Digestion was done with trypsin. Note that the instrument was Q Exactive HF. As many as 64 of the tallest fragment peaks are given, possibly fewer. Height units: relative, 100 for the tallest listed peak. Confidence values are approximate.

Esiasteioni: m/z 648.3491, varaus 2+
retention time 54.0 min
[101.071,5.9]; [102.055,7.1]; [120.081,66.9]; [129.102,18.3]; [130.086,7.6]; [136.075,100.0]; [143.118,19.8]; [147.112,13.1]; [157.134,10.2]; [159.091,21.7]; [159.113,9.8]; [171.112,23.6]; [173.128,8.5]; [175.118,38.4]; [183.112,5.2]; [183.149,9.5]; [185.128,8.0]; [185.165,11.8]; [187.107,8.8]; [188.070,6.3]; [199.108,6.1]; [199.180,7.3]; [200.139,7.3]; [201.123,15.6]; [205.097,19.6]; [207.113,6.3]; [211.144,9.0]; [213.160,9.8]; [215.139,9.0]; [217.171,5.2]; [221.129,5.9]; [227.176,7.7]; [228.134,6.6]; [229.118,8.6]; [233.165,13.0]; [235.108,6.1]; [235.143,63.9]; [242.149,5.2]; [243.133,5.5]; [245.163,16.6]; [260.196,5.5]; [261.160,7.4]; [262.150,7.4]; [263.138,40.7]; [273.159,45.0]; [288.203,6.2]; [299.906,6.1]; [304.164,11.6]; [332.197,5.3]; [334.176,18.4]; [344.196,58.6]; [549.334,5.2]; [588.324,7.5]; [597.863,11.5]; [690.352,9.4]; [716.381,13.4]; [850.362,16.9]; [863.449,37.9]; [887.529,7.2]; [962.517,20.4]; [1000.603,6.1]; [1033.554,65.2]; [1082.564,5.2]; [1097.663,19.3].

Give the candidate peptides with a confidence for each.
YVAVFQNWLR
Confidence: 99%
Close rivals: nothing close

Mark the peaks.
175.118 is y1 +R | 288.203 is y2 +L | 588.324 is y4 +NW | 716.381 is y5 +Q | 863.449 is y6 +F | 962.517 is y7 +V | 1033.554 is y8 +A | 263.138 is b2 +YV | 334.176 is b3 +A | 690.352 is b6-H2O | 235.143 is a2 | 143.118 is internal VA-CO | 171.112 is internal VA | 101.071 is Imm-Q | 120.081 is Imm-F | 136.075 is Imm-Y | 159.091 is Imm-W